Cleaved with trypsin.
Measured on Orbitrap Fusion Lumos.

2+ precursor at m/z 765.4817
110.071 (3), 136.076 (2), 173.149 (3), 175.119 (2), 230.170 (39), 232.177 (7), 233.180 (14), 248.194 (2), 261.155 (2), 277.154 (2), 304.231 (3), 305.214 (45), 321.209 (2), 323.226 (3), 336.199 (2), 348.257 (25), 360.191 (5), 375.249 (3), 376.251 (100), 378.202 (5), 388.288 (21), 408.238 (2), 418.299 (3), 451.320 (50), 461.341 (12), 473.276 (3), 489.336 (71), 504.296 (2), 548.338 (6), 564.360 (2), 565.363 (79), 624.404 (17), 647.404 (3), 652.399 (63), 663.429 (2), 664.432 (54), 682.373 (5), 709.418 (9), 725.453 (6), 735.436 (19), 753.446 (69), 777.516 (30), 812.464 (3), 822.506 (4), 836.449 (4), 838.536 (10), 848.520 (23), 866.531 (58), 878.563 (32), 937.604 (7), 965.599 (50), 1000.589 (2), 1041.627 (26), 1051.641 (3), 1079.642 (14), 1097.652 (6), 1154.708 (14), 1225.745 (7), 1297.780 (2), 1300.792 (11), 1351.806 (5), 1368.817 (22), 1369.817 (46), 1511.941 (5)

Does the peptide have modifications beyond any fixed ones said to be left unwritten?
Yes, as follows: a TMTpro tag on the N-terminus and a TMTpro tag on K8.

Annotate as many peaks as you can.
451.320 = y1 +K(tmtpro) | 565.363 = y2 +N | 664.432 = y3 +V | 777.516 = y4 +L | 878.563 = y5 +T | 1041.627 = y6 +Y | 1154.708 = y7 +L | 376.251 = b1 +(tmtpro)-A | 489.336 = b2 +L | 652.399 = b3 +Y | 753.446 = b4 +T | 866.531 = b5 +L | 965.599 = b6 +V | 1079.642 = b7 +N | 548.338 = y2-NH3 | 647.404 = y3-NH3 | 735.436 = b4-H2O | 848.520 = b5-H2O | 348.257 = a1 | 461.341 = a2 | 624.404 = a3 | 725.453 = a4 | 838.536 = a5 | 937.604 = a6 | 1051.641 = a7 | 277.154 = internal LY | 360.191 = internal LYT-H2O | 378.202 = internal LYT | 136.076 = immonium Y | 305.214 = tag ion

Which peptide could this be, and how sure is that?
(tmtpro)-ALYTLVNK(tmtpro)
Conf.: high

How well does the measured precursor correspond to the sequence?
The error is +0.9 ppm relative to the theoretical m/z of 765.4810.

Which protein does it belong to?
Small ribosomal subunit protein mS27 (Mrps27, Q8BK72), residues 125 to 132.

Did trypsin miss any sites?
None present.